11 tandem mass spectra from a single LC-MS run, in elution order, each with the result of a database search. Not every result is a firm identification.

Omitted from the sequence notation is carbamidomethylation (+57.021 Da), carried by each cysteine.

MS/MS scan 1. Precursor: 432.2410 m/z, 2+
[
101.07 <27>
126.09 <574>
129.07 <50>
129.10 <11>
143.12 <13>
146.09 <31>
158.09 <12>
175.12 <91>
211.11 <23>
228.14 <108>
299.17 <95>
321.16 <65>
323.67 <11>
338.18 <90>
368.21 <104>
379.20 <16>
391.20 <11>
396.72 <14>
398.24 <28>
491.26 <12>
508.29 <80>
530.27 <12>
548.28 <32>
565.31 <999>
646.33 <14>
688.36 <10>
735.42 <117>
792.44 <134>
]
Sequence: AGK[+42.0106]GK[+42.0106]YR (90%)
Assignments:
* 101.07 = a2
* 126.09 = K(ac)-NH3 immonium
* 129.07 = b2
* 143.12 = K(ac) immonium
* 158.09 = y1-NH3
* 175.12 = y1
* 228.14 = GK[+42.0106] internal
* 299.17 = b3
* 321.16 = y2-NH3
* 338.18 = y2
* 368.21 = y5++
* 391.20 = GK[+42.0106]Y internal
* 396.72 = y6++
* 398.24 = K[+42.0106]GK[+42.0106] internal
* 491.26 = y3-NH3
* 508.29 = y3
* 548.28 = y4-NH3
* 565.31 = y4
* 735.42 = y5
* 792.44 = y6

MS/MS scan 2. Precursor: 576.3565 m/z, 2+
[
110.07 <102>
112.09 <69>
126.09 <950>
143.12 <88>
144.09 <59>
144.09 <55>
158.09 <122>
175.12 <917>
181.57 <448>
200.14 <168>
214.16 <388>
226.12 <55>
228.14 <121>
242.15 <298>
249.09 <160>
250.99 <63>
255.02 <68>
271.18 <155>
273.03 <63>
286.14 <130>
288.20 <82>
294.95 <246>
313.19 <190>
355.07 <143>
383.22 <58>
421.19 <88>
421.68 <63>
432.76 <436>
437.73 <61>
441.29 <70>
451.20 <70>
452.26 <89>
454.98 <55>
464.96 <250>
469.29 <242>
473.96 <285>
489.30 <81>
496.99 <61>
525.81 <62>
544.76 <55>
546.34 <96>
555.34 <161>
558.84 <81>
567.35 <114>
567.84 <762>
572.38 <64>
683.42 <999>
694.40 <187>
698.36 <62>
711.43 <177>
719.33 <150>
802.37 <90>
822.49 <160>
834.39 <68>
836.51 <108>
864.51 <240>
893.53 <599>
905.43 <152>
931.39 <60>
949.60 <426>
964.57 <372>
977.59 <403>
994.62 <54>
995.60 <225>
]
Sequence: K[+42.0106]AARPQK[+42.0106]LR (90%)
Assignments:
* 112.09 = R-NH3 immonium
* 126.09 = K(ac)-NH3 immonium
* 143.12 = a1
* 158.09 = y1-NH3
* 175.12 = y1
* 214.16 = a2
* 226.12 = PQ internal
* 242.15 = b2
* 271.18 = y2-NH3
* 288.20 = y2
* 313.19 = b3
* 432.76 = b7++
* 441.29 = a4
* 452.26 = b4-NH3
* 469.29 = b4
* 489.30 = b8++
* 567.35 = prec-H2O++
* 567.84 = prec-NH3++
* 683.42 = y5
* 694.40 = b6
* 822.49 = y6-NH3
* 836.51 = a7
* 864.51 = b7
* 893.53 = y7-NH3
* 949.60 = a8
* 964.57 = y8-NH3
* 977.59 = b8

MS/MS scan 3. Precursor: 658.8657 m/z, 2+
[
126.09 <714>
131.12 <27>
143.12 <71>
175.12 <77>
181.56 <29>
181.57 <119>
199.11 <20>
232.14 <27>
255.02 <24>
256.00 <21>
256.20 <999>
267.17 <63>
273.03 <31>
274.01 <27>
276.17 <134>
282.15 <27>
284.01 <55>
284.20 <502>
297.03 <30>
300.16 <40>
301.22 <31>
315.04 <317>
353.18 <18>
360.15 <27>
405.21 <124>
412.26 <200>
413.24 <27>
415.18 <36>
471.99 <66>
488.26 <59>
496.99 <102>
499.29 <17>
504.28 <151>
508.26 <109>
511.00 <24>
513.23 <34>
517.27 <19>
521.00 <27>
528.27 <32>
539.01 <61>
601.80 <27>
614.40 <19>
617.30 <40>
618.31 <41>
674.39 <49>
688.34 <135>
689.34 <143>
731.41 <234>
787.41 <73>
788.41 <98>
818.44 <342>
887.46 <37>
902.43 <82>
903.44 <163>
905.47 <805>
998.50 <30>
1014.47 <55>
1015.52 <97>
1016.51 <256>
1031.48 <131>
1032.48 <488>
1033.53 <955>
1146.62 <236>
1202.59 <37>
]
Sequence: K[+42.0106]LQSSGK[+42.0106]VETR (90%)
Assignments:
* 126.09 = K(ac)-NH3 immonium
* 143.12 = a1
* 175.12 = y1
* 256.20 = a2
* 267.17 = b2-NH3
* 276.17 = y2
* 284.20 = b2
* 360.15 = QSSG internal
* 405.21 = y3
* 412.26 = b3
* 499.29 = b4
* 504.28 = y4
* 508.26 = y9-H2O++
* 517.27 = y9++
* 674.39 = y5
* 731.41 = y6
* 818.44 = y7
* 887.46 = y8-H2O
* 905.47 = y8
* 1015.52 = y9-H2O
* 1016.51 = y9-NH3
* 1033.53 = y9
* 1146.62 = y10

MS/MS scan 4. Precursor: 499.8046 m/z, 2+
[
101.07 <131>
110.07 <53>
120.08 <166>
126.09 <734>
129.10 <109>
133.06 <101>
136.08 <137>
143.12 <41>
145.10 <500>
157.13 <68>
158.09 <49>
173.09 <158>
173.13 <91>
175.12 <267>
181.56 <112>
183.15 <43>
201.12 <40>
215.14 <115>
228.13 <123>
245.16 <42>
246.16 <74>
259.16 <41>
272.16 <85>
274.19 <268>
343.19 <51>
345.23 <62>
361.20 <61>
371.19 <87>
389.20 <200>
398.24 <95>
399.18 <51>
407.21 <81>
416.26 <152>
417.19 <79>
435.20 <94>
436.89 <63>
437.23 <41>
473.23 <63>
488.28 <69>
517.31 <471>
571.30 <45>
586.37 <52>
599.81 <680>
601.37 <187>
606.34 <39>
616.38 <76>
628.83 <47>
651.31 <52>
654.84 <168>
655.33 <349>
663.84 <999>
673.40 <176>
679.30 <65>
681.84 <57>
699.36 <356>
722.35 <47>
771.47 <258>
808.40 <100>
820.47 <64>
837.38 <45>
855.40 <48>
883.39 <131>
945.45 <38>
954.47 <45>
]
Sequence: GK[+42.0106]K[+42.0106]LVDVR (40%)
Assignments:
* 126.09 = K(ac)-NH3 immonium
* 143.12 = K(ac) immonium
* 158.09 = y1-NH3
* 175.12 = y1
* 228.13 = b2
* 274.19 = y2
* 398.24 = b3
* 488.28 = y4
* 601.37 = y5
* 771.47 = y6

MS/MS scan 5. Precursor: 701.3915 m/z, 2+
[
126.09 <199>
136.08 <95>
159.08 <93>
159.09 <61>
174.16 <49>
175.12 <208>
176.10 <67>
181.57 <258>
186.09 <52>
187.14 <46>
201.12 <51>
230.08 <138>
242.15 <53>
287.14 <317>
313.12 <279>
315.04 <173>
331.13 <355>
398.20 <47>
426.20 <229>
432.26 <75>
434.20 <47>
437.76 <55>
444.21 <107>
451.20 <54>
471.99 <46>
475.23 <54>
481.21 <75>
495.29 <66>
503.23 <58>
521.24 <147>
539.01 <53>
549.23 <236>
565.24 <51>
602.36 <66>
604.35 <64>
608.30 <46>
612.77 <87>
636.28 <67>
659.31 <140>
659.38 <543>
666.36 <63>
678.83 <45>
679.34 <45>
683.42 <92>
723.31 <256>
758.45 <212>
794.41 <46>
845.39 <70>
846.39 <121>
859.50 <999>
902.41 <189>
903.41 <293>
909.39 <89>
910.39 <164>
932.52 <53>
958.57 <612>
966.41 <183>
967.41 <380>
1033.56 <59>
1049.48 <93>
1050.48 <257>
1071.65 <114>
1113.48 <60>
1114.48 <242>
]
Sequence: DNTLVTVGK[+42.0106]SK[+42.0106]R (90%)
Assignments:
* 126.09 = K(ac)-NH3 immonium
* 175.12 = y1
* 201.12 = VT internal
* 230.08 = b2
* 313.12 = b3-H2O
* 331.13 = b3
* 426.20 = b4-H2O
* 432.26 = y3
* 444.21 = b4
* 602.36 = y4
* 659.38 = y5
* 758.45 = y6
* 859.50 = y7
* 958.57 = y8
* 1071.65 = y9

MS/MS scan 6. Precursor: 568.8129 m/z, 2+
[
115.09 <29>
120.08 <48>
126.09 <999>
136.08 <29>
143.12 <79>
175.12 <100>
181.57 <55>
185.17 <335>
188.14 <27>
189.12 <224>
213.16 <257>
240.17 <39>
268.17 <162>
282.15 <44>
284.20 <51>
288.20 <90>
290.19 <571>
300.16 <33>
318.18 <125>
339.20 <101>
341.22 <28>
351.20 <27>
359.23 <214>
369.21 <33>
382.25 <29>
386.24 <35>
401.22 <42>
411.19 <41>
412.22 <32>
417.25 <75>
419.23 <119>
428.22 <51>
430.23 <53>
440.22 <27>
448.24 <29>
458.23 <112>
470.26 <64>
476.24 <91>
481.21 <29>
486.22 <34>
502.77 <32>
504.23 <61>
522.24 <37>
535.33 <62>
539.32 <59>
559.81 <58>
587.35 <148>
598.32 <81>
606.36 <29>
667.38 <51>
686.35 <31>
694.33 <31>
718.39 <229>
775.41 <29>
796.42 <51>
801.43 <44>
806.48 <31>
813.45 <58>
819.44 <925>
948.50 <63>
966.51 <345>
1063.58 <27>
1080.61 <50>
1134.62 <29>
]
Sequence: K[+42.0106]FTMK[+42.0106]EIR (90%)
Assignments:
* 120.08 = F immonium
* 126.09 = K(ac)-NH3 immonium
* 143.12 = a1
* 175.12 = y1
* 282.15 = K[+42.0106]E-H2O internal
* 288.20 = y2
* 290.19 = a2
* 300.16 = K[+42.0106]E internal
* 318.18 = b2
* 401.22 = b3-H2O
* 417.25 = y3
* 419.23 = b3
* 559.81 = prec-H2O++
* 587.35 = y4
* 718.39 = y5
* 801.43 = y6-H2O
* 819.44 = y6
* 948.50 = y7-H2O
* 966.51 = y7

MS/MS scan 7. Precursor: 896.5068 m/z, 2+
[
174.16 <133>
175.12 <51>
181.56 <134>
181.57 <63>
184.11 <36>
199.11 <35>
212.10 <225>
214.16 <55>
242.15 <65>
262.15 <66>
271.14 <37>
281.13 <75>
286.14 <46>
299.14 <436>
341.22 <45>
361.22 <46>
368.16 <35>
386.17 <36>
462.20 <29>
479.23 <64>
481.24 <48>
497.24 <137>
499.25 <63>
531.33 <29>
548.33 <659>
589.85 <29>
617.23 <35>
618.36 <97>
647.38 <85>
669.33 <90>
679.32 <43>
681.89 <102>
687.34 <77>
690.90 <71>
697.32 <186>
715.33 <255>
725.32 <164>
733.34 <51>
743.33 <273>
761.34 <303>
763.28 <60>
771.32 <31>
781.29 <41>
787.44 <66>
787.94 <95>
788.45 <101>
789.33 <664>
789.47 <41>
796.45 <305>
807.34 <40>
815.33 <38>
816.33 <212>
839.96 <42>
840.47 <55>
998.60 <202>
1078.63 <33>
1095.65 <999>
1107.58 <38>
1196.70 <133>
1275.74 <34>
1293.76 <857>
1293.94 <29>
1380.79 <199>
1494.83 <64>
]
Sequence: LSPNSPTPPLK[+42.0106]SK[+42.0106]VSR (90%)
Assignments:
* 175.12 = y1
* 184.11 = PN-CO internal
* 199.11 = PT internal
* 212.10 = PN internal
* 262.15 = y2
* 281.13 = SPN-H2O internal
* 286.14 = SPT internal
* 299.14 = SPN internal
* 361.22 = y3
* 386.17 = SPNS internal
* 481.24 = b5-H2O
* 497.24 = PNSPT internal
* 499.25 = b5
* 531.33 = y4
* 548.33 = y9++
* 589.85 = y10-H2O++
* 618.36 = y5
* 647.38 = y11++
* 681.89 = y12-H2O++
* 690.90 = y12++
* 787.44 = y14-H2O++
* 787.94 = y14-H2O++ iso1
* 796.45 = y14++
* 839.96 = y15++
* 840.47 = y15++ iso1
* 998.60 = y8
* 1078.63 = y9-NH3
* 1095.65 = y9
* 1196.70 = y10
* 1275.74 = y11-H2O
* 1293.76 = y11
* 1380.79 = y12
* 1494.83 = y13

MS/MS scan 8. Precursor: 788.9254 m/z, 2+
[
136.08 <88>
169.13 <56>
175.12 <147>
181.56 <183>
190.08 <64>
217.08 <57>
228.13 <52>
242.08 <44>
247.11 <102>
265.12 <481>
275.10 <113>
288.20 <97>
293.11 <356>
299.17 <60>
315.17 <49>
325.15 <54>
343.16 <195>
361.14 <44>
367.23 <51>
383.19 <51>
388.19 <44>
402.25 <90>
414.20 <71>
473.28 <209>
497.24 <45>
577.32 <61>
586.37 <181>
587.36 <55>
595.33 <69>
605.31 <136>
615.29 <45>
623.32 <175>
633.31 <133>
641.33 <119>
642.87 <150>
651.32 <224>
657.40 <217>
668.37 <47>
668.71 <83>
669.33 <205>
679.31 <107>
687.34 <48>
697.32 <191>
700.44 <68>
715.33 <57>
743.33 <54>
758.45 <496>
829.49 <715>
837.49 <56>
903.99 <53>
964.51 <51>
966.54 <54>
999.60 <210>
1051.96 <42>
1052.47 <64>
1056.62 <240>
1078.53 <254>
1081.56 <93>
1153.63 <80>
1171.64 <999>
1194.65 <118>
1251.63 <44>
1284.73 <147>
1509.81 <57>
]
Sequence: EYIN[+0.9840]GK[+42.0106]ATALANLR (90%)
Assignments:
* 136.08 = Y immonium
* 175.12 = y1
* 228.13 = GK[+42.0106] internal
* 265.12 = a2
* 275.10 = b2-H2O
* 288.20 = y2
* 293.11 = b2
* 299.17 = GK[+42.0106]A internal
* 343.16 = N[+0.9840]GK[+42.0106] internal
* 388.19 = b3-H2O
* 402.25 = y3
* 414.20 = N[+0.9840]GK[+42.0106]A internal
* 473.28 = y4
* 577.32 = y11-H2O++
* 586.37 = y5
* 642.87 = y12++
* 657.40 = y6
* 758.45 = y7
* 829.49 = y8
* 999.60 = y9
* 1056.62 = y10
* 1153.63 = y11-H2O
* 1171.64 = y11
* 1284.73 = y12

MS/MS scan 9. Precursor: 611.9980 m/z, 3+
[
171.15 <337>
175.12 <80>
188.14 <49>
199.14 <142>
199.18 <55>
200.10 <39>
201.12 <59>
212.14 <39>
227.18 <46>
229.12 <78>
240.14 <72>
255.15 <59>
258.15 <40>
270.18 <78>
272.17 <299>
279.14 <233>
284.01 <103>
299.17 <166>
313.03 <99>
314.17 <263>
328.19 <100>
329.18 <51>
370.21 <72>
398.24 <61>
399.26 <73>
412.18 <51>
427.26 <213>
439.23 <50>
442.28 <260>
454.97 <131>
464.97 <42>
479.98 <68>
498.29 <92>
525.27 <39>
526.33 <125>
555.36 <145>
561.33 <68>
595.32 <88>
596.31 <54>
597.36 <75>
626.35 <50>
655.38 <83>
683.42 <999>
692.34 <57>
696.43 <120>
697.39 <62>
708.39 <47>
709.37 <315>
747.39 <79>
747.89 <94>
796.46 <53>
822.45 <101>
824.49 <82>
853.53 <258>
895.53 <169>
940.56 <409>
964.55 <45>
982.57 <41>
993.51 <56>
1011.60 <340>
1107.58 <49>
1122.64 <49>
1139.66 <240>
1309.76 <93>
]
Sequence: ETAQLAIDK[+42.0106]INSYK[+42.0106]R (40%)
Assignments:
* 175.12 = y1
* 412.18 = b4-H2O
* 525.27 = b5-H2O
* 595.32 = y4
* 596.31 = b6-H2O
* 692.34 = y5-NH3
* 709.37 = y5
* 822.45 = y6
* 1107.58 = y8

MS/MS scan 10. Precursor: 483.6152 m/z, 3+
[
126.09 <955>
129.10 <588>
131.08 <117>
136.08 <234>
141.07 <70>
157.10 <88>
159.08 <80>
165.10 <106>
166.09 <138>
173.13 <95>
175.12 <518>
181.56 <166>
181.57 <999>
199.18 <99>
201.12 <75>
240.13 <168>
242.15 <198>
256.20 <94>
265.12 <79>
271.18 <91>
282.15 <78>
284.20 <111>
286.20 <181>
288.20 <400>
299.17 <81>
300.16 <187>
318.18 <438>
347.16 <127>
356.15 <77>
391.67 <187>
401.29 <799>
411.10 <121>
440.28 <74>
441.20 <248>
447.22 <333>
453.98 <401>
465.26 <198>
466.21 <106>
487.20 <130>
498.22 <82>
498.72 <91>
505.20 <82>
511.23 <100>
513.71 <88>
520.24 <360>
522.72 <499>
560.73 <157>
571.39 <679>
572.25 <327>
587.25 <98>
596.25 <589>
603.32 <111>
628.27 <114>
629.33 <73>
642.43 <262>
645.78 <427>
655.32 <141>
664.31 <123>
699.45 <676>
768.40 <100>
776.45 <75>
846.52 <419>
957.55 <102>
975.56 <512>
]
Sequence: GVFK[+42.0106]EFGAK[+42.0106]IIR (90%)
Assignments:
* 126.09 = K(ac)-NH3 immonium
* 129.10 = a2
* 157.10 = b2
* 175.12 = y1
* 271.18 = y2-NH3
* 286.20 = y4++
* 288.20 = y2
* 299.17 = GAK[+42.0106] internal
* 401.29 = y3
* 447.22 = FK[+42.0106]E internal
* 571.39 = y4
* 603.32 = b5
* 642.43 = y5
* 699.45 = y6
* 846.52 = y7
* 957.55 = y8-H2O
* 975.56 = y8

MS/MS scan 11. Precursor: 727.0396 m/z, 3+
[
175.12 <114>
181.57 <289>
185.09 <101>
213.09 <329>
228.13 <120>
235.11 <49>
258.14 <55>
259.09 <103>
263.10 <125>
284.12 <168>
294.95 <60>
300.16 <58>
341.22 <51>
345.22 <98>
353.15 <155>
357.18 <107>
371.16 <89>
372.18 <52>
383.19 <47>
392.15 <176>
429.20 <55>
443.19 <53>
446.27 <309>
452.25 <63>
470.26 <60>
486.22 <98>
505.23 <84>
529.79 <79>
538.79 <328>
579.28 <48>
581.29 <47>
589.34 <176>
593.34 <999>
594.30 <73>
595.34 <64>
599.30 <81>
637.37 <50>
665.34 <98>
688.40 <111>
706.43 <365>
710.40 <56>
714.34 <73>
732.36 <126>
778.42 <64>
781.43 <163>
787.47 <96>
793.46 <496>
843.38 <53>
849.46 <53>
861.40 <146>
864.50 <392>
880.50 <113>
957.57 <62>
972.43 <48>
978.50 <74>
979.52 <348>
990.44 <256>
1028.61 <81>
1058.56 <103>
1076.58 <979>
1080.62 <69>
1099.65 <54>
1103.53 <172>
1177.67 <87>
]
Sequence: FDELGK[+42.0106]EELPDASLFTK[+42.0106]R (90%)
Assignments:
* 175.12 = y1
* 185.09 = PD-CO internal
* 213.09 = PD internal
* 228.13 = GK[+42.0106] internal
* 235.11 = a2
* 259.09 = EE internal
* 263.10 = b2
* 284.12 = PDA internal
* 300.16 = K[+42.0106]E internal
* 341.22 = LGK[+42.0106] internal
* 345.22 = y2
* 357.18 = GK[+42.0106]E internal
* 371.16 = PDAS internal
* 372.18 = EEL internal
* 392.15 = b3
* 429.20 = K[+42.0106]EE internal
* 446.27 = y3
* 470.26 = ELGK[+42.0106] internal
* 486.22 = GK[+42.0106]EE internal
* 505.23 = b4
* 529.79 = y9-H2O++
* 538.79 = y9++
* 593.34 = y4
* 706.43 = y5
* 714.34 = b6-H2O
* 732.36 = b6
* 793.46 = y6
* 843.38 = b7-H2O
* 861.40 = b7
* 864.50 = y7
* 972.43 = b8-H2O
* 979.52 = y8
* 990.44 = b8
* 1058.56 = y9-H2O
* 1076.58 = y9
* 1103.53 = b9

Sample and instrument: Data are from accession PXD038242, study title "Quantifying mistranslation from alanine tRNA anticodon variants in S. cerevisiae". The sample comes from Saccharomyces cerevisiae. Enzyme used for proteolysis: trypsin. MS instrument: Orbitrap Eclipse | fragmentation: HCD.